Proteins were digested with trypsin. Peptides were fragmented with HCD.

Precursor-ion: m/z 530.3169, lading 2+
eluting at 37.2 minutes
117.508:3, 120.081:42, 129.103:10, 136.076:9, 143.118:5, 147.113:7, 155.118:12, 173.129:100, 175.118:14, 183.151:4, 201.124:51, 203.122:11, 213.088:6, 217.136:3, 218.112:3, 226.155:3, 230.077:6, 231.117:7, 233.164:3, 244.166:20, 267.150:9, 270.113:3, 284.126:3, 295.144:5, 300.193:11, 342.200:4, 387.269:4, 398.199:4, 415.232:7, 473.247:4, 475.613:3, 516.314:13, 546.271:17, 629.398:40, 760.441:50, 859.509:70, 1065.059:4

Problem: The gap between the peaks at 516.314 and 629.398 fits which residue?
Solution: A residue mass of 113.084, that of leucine or isoleucine (L/I), matches the observed gap of 113.084.

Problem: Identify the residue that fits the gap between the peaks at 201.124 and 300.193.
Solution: Gap of 99.069 observed, consistent with residue mass 99.068 for valine (V).

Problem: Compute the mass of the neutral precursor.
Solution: Computed: 1058.619 Da. Method: (m/z − 1.00728) × 2.

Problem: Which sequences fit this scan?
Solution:
#1 SIVMLEVLR	0.99

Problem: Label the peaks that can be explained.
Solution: 173.13 a2+; 859.51 y7+; 201.12 b2+; 760.44 y6+; 629.40 y5+; 175.12 y1+; 516.31 y4+; 203.12 internal VM-CO; 300.19 b3+; 231.12 internal VM; 342.20 internal LEV; 387.27 y3+

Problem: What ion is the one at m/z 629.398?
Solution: m/z 629.398: y5+, the last 5 residues (LEVLR), charge 1+.

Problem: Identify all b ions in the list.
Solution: b2 and b3.

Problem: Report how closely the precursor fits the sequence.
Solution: The calculated m/z equals 530.3152; accordingly, the error equals +3.2 ppm.

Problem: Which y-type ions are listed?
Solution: y1, y3, y4, y5, y6 and y7.